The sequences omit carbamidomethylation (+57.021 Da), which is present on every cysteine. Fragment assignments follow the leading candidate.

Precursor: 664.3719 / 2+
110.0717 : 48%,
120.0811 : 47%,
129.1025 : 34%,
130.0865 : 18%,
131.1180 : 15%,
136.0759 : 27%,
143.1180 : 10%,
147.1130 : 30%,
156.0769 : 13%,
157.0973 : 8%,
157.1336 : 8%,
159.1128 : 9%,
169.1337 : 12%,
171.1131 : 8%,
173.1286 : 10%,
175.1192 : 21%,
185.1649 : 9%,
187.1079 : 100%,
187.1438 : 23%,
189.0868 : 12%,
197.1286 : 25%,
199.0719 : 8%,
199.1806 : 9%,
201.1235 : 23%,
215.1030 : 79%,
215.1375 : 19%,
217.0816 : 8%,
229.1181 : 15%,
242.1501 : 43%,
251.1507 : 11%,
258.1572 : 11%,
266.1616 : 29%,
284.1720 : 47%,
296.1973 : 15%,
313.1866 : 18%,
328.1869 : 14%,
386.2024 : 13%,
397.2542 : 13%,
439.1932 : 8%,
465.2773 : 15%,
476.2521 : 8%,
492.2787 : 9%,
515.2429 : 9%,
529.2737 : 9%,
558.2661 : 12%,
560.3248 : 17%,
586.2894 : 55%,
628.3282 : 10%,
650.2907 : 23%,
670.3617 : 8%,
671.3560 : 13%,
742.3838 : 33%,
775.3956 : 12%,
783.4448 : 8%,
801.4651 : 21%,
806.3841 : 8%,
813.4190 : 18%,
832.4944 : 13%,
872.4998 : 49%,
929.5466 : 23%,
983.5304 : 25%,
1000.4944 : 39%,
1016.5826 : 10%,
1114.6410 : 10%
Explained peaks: 110.0717 immonium H, 129.1025 y1-H2O+, 130.0865 y1-NH3+, 136.0759 immonium Y, 147.1130 y1+, 187.1079 a2+, 215.1030 b2+, 266.1616 y2-H2O+, 284.1720 y2+, 313.1866 int(LQA), 328.1869 b3+, 397.2542 y3+, 476.2521 int(ALQY), 560.3248 y4+, 671.3560 y5-NH3+, 801.4651 y6+, 872.4998 y7+, 983.5304 y8-NH3+
Peptide: DVLQALQYLHK - very high
Modified residues: none
Elemental formula: C61H98N16O17
Mass error: -0.3 ppm
Share of listed intensity explained: 44%
Bonds covered: 8 of 10
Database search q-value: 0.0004
Order taken from the database: D1-V2, L6-Q7

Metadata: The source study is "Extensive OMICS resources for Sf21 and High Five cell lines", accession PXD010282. Species in the dataset: Spodoptera frugiperda and Trichoplusia ni. The sample: strain: Sf21; material: cells; extract: tryptic peptides, high pH reversed-phase prefractionated; method: MaxQuant Andromeda peak list, HCD FTMS. Cleavage enzyme: trypsin. Fragment m/z values are singly charged equivalents where a charge could be assigned, and as recorded otherwise.